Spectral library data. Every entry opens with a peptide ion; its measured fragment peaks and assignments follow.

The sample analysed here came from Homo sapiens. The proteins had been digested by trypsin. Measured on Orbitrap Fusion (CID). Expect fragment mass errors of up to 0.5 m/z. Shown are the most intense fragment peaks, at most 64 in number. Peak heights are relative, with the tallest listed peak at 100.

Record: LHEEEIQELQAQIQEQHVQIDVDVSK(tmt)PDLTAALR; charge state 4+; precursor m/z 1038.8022
```
521.1: 9,
644.4: 11 y6,
700.7: 31 y11(2+),
751.3: 7 b6,
752.2: 6,
807.6: 22 y13(2+),
813.0: 11,
856.4: 7 y8,
858.7: 12,
867.1: 8,
871.7: 10,
879.4: 7 b7,
922.7: 9,
939.7: 8,
941.7: 13,
942.5: 7,
968.8: 23 y24(3+),
977.5: 6,
985.7: 18 y16(2+),
1003.3: 8,
1004.4: 20,
1005.9: 18,
1008.4: 9 b8,
1009.3: 7,
1011.1: 34 y25(3+),
1012.0: 8,
1021.4: 78,
1022.4: 30,
1030.3: 6,
1049.2: 13 y26(3+),
1086.2: 9,
1092.4: 35 b18(2+) or y27(3+),
1093.8: 7,
1103.8: 13 y18(2+),
1121.5: 7 b9,
1122.6: 7,
1129.3: 25,
1135.2: 36,
1160.1: 6,
1166.5: 12,
1168.2: 7,
1170.5: 10 b28(3+),
1172.7: 24 y29(3+),
1209.7: 7,
1212.7: 8 b20(2+),
1214.7: 11,
1215.7: 26 y30(3+),
1216.5: 8,
1249.6: 6 b10,
1250.6: 7,
1252.8: 11,
1258.8: 27,
1270.3: 8 b21(2+),
1272.6: 12,
1288.1: 10,
1290.2: 20,
1296.0: 31 y21(2+),
1296.8: 13,
1301.9: 100,
1302.8: 8,
1320.7: 6 b11,
1353.0: 6 y22(2+),
1377.9: 13,
1452.8: 8
```
Probability: 99%

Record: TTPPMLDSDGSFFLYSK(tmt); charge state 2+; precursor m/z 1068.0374
```
376.3: 2 y1,
422.3: 2,
463.2: 3 y2,
521.0: 2,
534.9: 2,
587.2: 2,
626.3: 2 y3,
686.4: 3,
707.3: 4,
756.3: 3 b7,
815.4: 7,
827.4: 3,
843.3: 4 b8,
844.4: 3,
884.5: 2,
886.5: 4 y5,
924.8: 2,
957.0: 4,
957.9: 7,
958.6: 4,
967.0: 100 y15(2+),
968.0: 7,
1025.9: 2,
1027.2: 4,
1028.0: 2,
1037.2: 4,
1046.9: 6,
1048.0: 2,
1050.3: 6,
1086.9: 6,
1127.9: 3,
1134.3: 2,
1141.2: 4,
1146.7: 3,
1155.9: 2,
1167.5: 2,
1171.0: 2,
1177.6: 3 y8,
1178.9: 4,
1185.1: 2,
1199.2: 2,
1212.3: 4,
1216.8: 3,
1222.5: 4,
1249.8: 5,
1270.5: 2,
1287.4: 3,
1292.7: 3 y9,
1305.6: 3,
1307.7: 2,
1314.8: 3,
1320.6: 9,
1340.4: 3,
1372.8: 2,
1378.6: 3 b13-H2O,
1379.5: 4,
1428.6: 9,
1434.6: 2,
1435.6: 5,
1436.5: 3,
1437.4: 4,
1449.6: 4,
1494.6: 4 y11,
1548.7: 3
```
Probability: 99%

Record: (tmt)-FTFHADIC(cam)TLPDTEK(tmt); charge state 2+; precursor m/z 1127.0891
```
376.2: 8 y1,
572.3: 8,
606.4: 31 y3,
607.3: 12,
625.3: 6 b3,
734.4: 7 a4,
762.3: 9 b4,
818.4: 41 y5,
819.4: 24 y5+i,
931.5: 8 y6,
932.6: 7,
945.5: 6,
948.4: 34 b6,
949.4: 25 b6+i,
967.7: 10,
997.6: 34,
1012.7: 7,
1015.7: 7,
1030.0: 30,
1033.6: 6 a7,
1050.2: 8,
1053.7: 8,
1054.5: 10,
1061.5: 20 b7,
1062.5: 100,
1063.2: 9,
1070.2: 18,
1078.9: 8,
1082.0: 7,
1095.0: 41,
1098.8: 7,
1105.4: 10,
1107.5: 6,
1109.6: 10,
1118.4: 13,
1167.6: 7,
1178.6: 7,
1192.6: 14 y8,
1193.5: 12 y8+i,
1200.7: 7,
1222.5: 8,
1238.7: 7,
1252.6: 7,
1259.9: 6,
1261.2: 11,
1262.2: 6,
1275.6: 8,
1304.7: 10 b9-H2O,
1305.7: 36 y9,
1306.6: 29 y9+i,
1417.5: 17,
1418.7: 19 b10-NH3,
1420.6: 12 y10,
1421.6: 17,
1435.6: 15 b10,
1436.6: 20,
1447.7: 6,
1491.7: 12 y11,
1492.7: 13 y11+i,
1629.7: 9 b12-H2O,
1647.7: 14 b12,
1648.7: 33,
1682.8: 17,
1878.9: 10
```
Probability: 99%